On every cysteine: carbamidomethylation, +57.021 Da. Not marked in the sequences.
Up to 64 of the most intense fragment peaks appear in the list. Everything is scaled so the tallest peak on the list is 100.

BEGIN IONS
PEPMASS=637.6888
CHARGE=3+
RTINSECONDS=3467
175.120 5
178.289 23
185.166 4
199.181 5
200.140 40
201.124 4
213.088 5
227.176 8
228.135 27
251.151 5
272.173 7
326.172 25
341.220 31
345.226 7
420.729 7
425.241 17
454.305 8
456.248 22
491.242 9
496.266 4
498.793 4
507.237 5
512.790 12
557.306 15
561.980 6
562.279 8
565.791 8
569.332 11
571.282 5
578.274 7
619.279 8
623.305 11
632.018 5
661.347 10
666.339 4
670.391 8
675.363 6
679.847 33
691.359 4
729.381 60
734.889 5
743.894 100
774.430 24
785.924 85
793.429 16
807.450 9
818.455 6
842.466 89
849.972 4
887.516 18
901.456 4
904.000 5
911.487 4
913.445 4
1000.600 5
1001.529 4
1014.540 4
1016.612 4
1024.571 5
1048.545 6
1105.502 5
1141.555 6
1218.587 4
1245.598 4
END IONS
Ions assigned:
175.120: y1
345.226: y3
557.306: y5
670.391: y6
807.450: y7
1001.529: y9
565.791: y10++
1245.598: y11
623.305: y11++
679.847: y12++
729.381: y13++
785.924: y14++
842.466: y15++
561.980: y15+++
228.135: b2
341.220: b3
454.305: b4
200.140: a2
632.018: p-NH3+++
199.181: LL-CO internal
213.088: PD internal
227.176: LL internal
251.151: HL internal
326.172: LPD internal
425.241: LPDV internal
Putative peptide: NLLLVLDEGHHLPDVAR
ID confidence: confident
Modified residues: none
Calculated mass: 1910.0374 Da
Precursor mass error: +3.8 ppm
Share of listed intensity explained: 57%
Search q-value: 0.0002
From protein: ATP-dependent DNA helicase DinG (dinG, Q8X7X9)
Organism: Escherichia coli

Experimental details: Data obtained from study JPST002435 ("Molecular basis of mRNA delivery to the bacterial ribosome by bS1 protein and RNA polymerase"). Species: Escherichia coli. Experimental condition: fraction: peptide SEC fraction 8. The protease here was trypsin. Instrument: Orbitrap Fusion Lumos, HCD.